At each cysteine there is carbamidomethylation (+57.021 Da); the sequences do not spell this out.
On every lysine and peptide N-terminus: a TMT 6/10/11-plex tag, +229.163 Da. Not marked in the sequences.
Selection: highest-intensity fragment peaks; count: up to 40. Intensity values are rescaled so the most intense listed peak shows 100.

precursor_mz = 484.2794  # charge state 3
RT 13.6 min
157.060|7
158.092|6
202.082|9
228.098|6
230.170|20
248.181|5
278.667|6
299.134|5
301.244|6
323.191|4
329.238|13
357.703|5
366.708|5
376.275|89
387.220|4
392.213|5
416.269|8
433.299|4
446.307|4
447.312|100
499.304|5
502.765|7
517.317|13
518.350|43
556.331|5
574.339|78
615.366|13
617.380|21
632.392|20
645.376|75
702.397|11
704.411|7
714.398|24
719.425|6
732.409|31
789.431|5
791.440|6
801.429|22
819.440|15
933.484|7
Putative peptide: VSTGASSNAAK, high
Chemical formula: C55[13C]8H109N15[15N]2O21 | Precursor mass error: -2.0 ppm | Backbone bonds with an ion: 10 of 10 | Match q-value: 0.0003 | Stretches of unproven order: none
Fragment assignments: [(376.275, "y1"), (447.312, "y2"), (518.350, "y3"), (632.392, "y4"), (719.425, "y5"), (329.238, "b1"), (416.269, "b2"), (517.317, "b3"), (574.339, "b4"), (645.376, "b5"), (732.409, "b6"), (819.440, "b7"), (933.484, "b8"), (615.366, "y4-NH3"), (702.397, "y5-NH3"), (789.431, "y6-NH3"), (499.304, "b3-H2O"), (556.331, "b4-H2O"), (714.398, "b6-H2O"), (801.429, "b7-H2O"), (301.244, "a1"), (617.380, "a5"), (704.411, "a6"), (791.440, "a7"), (202.082, "internal-SN"), (230.170, "whole tag")]

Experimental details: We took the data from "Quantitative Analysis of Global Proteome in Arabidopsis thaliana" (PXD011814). The origin of the sample is Arabidopsis thaliana. The sample: material: seedling. Proteins were subjected to digestion with trypsin. Peptides were fragmented with HCD and the spectra were recorded on Q Exactive.